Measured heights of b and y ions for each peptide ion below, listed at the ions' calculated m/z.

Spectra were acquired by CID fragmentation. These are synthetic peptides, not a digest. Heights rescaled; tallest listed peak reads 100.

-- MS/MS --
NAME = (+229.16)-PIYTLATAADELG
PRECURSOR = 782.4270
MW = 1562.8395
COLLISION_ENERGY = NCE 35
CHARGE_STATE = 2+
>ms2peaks
433.193 (9) y(4), 440.307 (36) b(2), 504.230 (18) y(5), 575.267 (18) y(6), 603.370 (36) b(3), 676.315 (45) y(7), 704.418 (27) b(4), 747.352 (36) y(8),
817.502 (55) b(5), 888.539 (100) b(6), 961.484 (18) y(10), 989.587 (64) b(7), 1060.624 (64) b(8), 1124.547 (18) y(11), 1131.661 (64) b(9), 1375.731 (18) b(11)

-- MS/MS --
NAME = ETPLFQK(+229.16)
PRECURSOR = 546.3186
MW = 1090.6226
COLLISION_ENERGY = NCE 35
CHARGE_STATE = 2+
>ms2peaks
376.276 (19) y(1), 431.273 (100) y(5)++, 441.234 (2) b(4), 504.334 (24) y(2), 588.303 (5) b(5), 651.403 (10) y(3), 716.361 (3) b(6), 861.540 (3) y(5)

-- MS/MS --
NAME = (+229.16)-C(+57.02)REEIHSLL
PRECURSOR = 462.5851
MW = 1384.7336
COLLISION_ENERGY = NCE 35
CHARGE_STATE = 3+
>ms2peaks
245.186 (5) y(2), 332.218 (1) y(3), 402.697 (9) b(4)++, 527.769 (36) b(6)++, 571.285 (100) b(7)++, 582.361 (1) y(5), 627.827 (42) b(8)++

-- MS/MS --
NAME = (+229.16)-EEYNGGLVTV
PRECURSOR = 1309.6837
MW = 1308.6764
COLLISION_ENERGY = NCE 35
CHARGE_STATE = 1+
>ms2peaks
488.308 (7) y(5), 651.319 (7) b(3), 765.362 (14) b(4), 822.383 (9) b(5), 879.405 (26) b(6), 992.489 (69) b(7), 1091.557 (100) b(8), 1192.605 (37) b(9)

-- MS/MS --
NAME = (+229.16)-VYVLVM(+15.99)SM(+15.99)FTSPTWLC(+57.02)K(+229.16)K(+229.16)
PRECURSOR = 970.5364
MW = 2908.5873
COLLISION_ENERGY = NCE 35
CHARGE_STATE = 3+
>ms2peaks
376.276 (25) y(1), 591.370 (38) b(3), 695.918 (25) y(7)++, 704.454 (25) b(4), 739.434 (25) y(8)++, 803.523 (25) b(5), 863.492 (62) y(10)++, 893.564 (25) y(3),
937.009 (100) y(11)++, 950.558 (62) b(6), 980.525 (25) y(12)++, 1006.648 (12) y(4), 1054.043 (25) y(13)++, 1160.119 (12) y(15)++, 1291.185 (25) y(17)++, 1390.828 (25) y(7)

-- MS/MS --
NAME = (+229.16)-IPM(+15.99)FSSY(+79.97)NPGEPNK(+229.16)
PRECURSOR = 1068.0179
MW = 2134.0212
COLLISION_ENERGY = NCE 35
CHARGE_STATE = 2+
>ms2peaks
343.254 (26) b(1), 376.276 (13) y(1), 440.307 (1) b(2), 490.319 (3) y(2), 587.371 (100) y(3), 701.316 (2) y(10)++, 716.414 (6) y(4), 734.411 (8) b(4),
773.435 (9) y(5), 821.443 (6) b(5), 848.368 (1) y(12)++, 870.488 (60) y(6), 896.894 (39) y(13)++, 908.475 (2) b(6), 984.531 (14) y(7), 1151.505 (3) b(7),
1227.561 (6) y(8), 1265.547 (25) b(8), 1314.593 (6) y(9), 1362.600 (2) b(9), 1401.625 (11) y(10), 1419.622 (5) b(10), 1548.693 (50) y(11), 1695.729 (7) y(12),
1759.760 (4) b(13), 1792.781 (32) y(13)

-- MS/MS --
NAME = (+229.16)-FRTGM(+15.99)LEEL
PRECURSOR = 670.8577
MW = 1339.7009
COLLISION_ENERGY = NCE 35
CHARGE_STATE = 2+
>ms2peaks
346.208 (1) b(4)++, 377.239 (2) b(1), 390.187 (2) y(3), 419.726 (4) b(5)++, 476.268 (7) b(6)++, 533.340 (6) b(2), 540.789 (50) b(7)++, 605.310 (100) b(8)++,
634.387 (3) b(3), 650.307 (9) y(5), 691.409 (1) b(4), 707.328 (1) y(6), 808.376 (2) y(7), 838.444 (1) b(5), 951.528 (2) b(6), 964.477 (3) y(8),
1080.571 (4) b(7)

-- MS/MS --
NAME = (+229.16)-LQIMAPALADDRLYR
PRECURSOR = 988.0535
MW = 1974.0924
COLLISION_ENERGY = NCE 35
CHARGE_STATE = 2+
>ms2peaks
343.254 (12) b(1), 451.266 (21) y(3), 471.313 (38) b(2), 546.793 (8) y(9)++, 584.397 (33) b(3), 607.367 (38) y(4), 715.437 (58) b(4), 722.394 (46) y(5),
762.924 (8) b(12)++, 786.474 (79) b(5), 816.930 (4) y(14)++, 819.466 (12) b(13)++, 837.421 (33) y(6), 900.998 (62) b(14)++, 908.458 (17) y(7), 954.564 (12) b(7),
1067.648 (12) b(8), 1138.686 (12) b(9), 1189.632 (12) y(10), 1253.713 (100) b(10), 1260.670 (4) y(11), 1368.740 (54) b(11), 1391.710 (4) y(12), 1800.988 (21) b(14)

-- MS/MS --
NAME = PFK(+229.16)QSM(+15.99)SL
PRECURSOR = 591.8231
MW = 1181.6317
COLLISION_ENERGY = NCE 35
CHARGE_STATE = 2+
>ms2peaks
219.134 (6) y(2), 245.128 (9) b(2), 365.726 (14) b(4)++, 366.169 (13) y(3), 409.242 (17) b(5)++, 453.201 (14) y(4), 469.763 (20) y(6)++, 482.760 (36) b(6)++,
526.276 (100) b(7)++, 543.297 (36) y(7)++, 581.260 (16) y(5), 602.386 (48) b(3), 730.445 (37) b(4), 817.477 (17) b(5), 938.518 (37) y(6), 964.512 (3) b(6),
1085.586 (2) y(7)